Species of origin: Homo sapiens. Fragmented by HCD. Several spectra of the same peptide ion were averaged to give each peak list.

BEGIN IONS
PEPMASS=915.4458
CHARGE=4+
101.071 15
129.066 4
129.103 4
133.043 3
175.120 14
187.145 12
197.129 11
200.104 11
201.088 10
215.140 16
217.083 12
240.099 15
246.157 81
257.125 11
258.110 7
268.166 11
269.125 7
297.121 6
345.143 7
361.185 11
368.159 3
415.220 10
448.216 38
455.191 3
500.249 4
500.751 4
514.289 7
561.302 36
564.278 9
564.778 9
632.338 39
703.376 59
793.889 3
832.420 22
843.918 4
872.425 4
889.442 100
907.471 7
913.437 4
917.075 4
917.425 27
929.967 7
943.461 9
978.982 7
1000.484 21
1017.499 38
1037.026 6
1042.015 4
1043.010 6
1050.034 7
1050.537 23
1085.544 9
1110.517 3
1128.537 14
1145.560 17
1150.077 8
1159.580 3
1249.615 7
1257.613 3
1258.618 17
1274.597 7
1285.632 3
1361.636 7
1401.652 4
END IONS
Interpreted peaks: 101.071 Q immonium | 133.043 C(cam) immonium | 175.120 y1 | 187.145 a2 | 197.129 b2-H2O | 200.104 AQ internal | 201.088 AE internal | 215.140 b2 | 217.083 SE internal | 240.099 EQ-H2O internal | 246.157 y2 | 257.125 QQ internal | 258.110 EQ internal | 268.166 b3-H2O | 345.143 QSE internal | 361.185 y3 | 415.220 b4 | 448.216 y4 | 500.249 y10-H2O^2 | 500.751 y10-H2O^2+i | 514.289 b5 | 561.302 y5 | 564.278 y11-H2O^2 | 564.778 y11-H2O^2+i | 632.338 y6 | 703.376 y7 | 832.420 y8 | 889.442 y9 | 1017.499 y10 | 1050.034 b19^2 | 1085.544 b20^2 | 1128.537 y11-NH3 | 1145.560 y11 | 1257.613 b23^2 | 1274.597 y12 | 1361.636 y13
Top hit: LTAEVENAK[Acetyl]C[Carbamidomethyl]QNSKLEAAVAQSEQQGEAALSDAR (0.65); else LTAEVENAKC[Carbamidomethyl]QNSK[Acetyl]LEAAVAQSEQQGEAALSDAR (0.35)
These differ only in where the modification sits.